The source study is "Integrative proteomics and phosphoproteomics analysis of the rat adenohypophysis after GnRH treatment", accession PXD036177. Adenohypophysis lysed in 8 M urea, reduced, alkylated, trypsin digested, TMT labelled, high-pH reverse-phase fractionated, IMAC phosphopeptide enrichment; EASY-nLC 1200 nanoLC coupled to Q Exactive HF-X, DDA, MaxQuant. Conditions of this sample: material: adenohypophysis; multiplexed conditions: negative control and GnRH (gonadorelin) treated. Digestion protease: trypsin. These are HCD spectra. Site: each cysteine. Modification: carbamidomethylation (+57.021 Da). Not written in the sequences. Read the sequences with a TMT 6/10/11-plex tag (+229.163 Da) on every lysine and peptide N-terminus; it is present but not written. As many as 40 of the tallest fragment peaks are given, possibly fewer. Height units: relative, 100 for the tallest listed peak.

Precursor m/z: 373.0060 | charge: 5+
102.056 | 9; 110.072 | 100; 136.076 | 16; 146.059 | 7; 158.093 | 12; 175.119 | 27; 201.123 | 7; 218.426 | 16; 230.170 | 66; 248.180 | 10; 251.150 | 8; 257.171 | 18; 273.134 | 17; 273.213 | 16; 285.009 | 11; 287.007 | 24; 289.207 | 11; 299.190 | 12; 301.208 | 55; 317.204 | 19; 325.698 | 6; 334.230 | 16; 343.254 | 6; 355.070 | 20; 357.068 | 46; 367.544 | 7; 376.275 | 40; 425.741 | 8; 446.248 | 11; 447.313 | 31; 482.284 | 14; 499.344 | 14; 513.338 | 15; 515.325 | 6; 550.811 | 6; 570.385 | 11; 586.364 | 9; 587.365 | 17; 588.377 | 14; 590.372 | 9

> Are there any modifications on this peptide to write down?
Nope.

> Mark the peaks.
102.06 imm E; 110.07 imm H; 230.17 whole tag; 257.17 y2++; 289.21 a1; 317.20 b1; 325.70 y3++; 367.54 y7+++; 376.28 y1; 425.74 y5++; 446.25 b2; 482.28 y6++; 513.34 y2; 550.81 y7++

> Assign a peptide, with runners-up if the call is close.
SESDIHLAEHHK [firm]